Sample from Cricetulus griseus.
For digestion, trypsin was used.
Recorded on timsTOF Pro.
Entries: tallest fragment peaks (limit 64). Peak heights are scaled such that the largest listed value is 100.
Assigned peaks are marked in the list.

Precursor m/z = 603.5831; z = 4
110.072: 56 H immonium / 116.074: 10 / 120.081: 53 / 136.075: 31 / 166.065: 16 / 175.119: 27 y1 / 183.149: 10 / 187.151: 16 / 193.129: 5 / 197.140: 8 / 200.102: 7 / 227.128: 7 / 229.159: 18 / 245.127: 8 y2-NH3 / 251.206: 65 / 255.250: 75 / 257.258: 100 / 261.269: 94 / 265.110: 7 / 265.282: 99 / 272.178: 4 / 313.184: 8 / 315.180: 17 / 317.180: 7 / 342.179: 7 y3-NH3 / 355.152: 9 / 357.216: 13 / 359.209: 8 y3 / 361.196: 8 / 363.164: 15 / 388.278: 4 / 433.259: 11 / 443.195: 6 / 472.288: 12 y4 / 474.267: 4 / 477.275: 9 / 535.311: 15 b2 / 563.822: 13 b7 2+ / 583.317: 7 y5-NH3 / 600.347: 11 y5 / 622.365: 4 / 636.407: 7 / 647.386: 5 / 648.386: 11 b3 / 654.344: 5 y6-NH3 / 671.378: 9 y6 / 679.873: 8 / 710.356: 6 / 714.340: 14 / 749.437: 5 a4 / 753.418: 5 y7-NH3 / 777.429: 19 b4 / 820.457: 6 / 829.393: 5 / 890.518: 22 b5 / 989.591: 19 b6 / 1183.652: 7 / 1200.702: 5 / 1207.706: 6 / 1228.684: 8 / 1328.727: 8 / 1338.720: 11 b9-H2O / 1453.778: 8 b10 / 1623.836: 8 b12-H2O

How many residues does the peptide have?
19 residues in total.

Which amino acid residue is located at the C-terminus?
Arginine (R).

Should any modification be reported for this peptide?
Yes: a TMTpro tag on the N-terminus.

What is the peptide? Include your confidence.
(+304.21)-ETIELVHTEPTSVAQLPSR [99%]

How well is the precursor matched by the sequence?
The m/z calculates to 603.5830, so the error is +0.2 ppm.

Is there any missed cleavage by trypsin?
Zero.

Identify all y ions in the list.
y1, y3, y4, y5 and y6.

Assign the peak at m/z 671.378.
It is y6 at m/z 671.378: the last 6 residues (AQLPSR), charge 1+.